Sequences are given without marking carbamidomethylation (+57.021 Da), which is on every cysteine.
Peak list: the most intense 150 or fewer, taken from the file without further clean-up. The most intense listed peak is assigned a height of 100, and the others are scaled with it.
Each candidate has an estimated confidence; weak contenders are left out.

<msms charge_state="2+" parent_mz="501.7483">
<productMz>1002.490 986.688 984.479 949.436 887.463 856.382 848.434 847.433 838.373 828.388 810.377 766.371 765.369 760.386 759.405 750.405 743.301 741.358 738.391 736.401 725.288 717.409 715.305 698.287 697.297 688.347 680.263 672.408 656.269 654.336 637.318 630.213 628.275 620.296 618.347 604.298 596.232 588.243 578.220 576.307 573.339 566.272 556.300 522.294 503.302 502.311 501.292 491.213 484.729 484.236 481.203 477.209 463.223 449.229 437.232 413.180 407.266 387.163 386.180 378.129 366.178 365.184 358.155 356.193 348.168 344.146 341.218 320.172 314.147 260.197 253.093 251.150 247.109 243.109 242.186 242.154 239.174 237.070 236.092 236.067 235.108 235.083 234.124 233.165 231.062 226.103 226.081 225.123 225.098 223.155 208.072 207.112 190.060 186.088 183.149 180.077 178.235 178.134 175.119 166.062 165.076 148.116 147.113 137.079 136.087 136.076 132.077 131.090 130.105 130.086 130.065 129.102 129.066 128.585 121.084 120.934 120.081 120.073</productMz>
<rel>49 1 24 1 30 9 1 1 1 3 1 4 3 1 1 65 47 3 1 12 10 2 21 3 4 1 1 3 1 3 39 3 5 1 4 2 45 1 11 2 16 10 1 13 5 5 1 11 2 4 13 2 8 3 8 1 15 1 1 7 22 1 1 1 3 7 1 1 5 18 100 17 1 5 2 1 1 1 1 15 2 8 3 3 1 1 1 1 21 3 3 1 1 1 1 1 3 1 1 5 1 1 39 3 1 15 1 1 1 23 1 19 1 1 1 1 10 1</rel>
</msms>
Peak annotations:
Imm-F	120.081
Imm-F+i	121.084
y1-H2O	129.102
y1-NH3	130.086
y1-H2O+i	130.105
y1-NH3+i	131.090
y1	147.113
y1+i	148.116
HI-CO internal	223.155
a2	225.098
a2+i	226.103
DD internal	231.062
b2-H2O	235.083
y2-H2O	242.186
HI internal	251.150
b2	253.093
y2	260.197
IDD internal	344.146
b3-H2O	348.168
b3	366.178
DDF internal	378.129
y3	407.266
b4	481.203
IDDF internal	491.213
y4	522.294
b5-H2O	578.220
b5	596.232
y5-NH3	620.296
y5	637.318
a6	715.305
b6-H2O	725.288
b6	743.301
y6	750.405
a7	828.388
b7-H2O	838.373
b7	856.382
y7	887.463
precursor	1002.490
Candidate: DHIDDFLK
Reliability: confident, 99%
PTMs: none | Formula: C45H67N11O15 | Monoisotopic mass: 1001.4818 Da | Error: +0.2 ppm | Explained intensity: 74% | Bond coverage: 7 of 7

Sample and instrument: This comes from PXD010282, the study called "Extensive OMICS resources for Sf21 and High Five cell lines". The study covers Spodoptera frugiperda and Trichoplusia ni. Protease: trypsin. These are deconvoluted peaks, so an ion of higher charge, the precursor included, can appear at its 1+ m/z.